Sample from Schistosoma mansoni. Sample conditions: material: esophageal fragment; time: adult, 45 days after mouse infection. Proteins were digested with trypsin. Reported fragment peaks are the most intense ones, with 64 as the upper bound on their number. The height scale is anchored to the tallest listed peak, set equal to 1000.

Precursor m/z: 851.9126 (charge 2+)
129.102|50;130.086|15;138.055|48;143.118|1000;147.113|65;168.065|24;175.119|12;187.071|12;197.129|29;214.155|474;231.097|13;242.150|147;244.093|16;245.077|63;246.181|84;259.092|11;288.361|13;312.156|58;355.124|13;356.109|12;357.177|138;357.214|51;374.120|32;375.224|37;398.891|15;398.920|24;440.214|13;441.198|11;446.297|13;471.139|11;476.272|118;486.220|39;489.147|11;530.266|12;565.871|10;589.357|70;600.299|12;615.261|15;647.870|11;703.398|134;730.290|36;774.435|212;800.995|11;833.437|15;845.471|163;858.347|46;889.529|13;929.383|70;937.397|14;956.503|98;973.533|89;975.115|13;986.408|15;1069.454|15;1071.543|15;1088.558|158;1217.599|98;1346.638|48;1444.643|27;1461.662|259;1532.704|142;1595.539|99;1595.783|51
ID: [Carbamidomethyl]-LADEEDQAANLTEVK 0.80; else anything else 0.20
Matched peaks: [(129.102, "y1-H2O"), (130.086, "y1-NH3"), (143.118, "a1"), (147.113, "y1"), (187.071, "AD internal"), (214.155, "a2"), (231.097, "TE internal"), (242.150, "b2"), (244.093, "DQ internal"), (245.077, "DE internal"), (246.181, "y2"), (259.092, "EE internal"), (356.109, "DEE-H2O internal"), (357.177, "b3"), (357.214, "y3-H2O"), (374.120, "DEE internal"), (375.224, "y3"), (476.272, "y4"), (486.220, "b4"), (489.147, "DEED internal"), (589.357, "y5"), (600.299, "y11-H2O++"), (615.261, "b5"), (703.398, "y6"), (730.290, "b6"), (774.435, "y7"), (845.471, "y8"), (858.347, "b7"), (929.383, "b8"), (956.503, "y9-NH3"), (973.533, "y9"), (1088.558, "y10"), (1217.599, "y11"), (1346.638, "y12"), (1444.643, "y13-NH3"), (1461.662, "y13"), (1532.704, "y14")]